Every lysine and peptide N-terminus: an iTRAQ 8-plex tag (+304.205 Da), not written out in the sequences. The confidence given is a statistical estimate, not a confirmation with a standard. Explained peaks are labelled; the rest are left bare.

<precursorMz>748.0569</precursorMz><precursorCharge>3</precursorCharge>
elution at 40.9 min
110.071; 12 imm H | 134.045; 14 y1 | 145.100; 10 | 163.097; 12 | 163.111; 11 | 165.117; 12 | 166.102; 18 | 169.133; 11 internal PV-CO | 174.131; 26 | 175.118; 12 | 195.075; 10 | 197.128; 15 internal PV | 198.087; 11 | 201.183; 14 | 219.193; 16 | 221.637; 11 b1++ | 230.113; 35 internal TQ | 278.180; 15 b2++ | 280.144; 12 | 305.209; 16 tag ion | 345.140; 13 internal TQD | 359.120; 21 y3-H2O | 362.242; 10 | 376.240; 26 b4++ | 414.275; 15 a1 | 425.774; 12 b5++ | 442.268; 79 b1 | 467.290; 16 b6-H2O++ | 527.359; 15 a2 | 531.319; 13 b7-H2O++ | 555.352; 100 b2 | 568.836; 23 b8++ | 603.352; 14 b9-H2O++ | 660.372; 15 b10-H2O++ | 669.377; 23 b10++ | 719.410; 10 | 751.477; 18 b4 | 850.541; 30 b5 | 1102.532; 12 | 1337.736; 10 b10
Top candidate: HIPVVTQGSNVQSLTQDD, 85%
Formula: C88[13C]7H156N27[15N]O34
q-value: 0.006
Protein match: Complement C3 (C3, Q2UVX4)
Observed mass: 2241.149 Da
Termini: one end was not made by the enzyme

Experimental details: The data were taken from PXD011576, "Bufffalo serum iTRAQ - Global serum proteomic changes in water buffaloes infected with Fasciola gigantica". The material is from Bos taurus. Sample conditions: material: serum; extract: abundant protein depletion (ProteoMiner), tryptic peptides. The protease here was trypsin. The mass spectrometer used was LTQ Orbitrap, with HCD as the fragmentation method.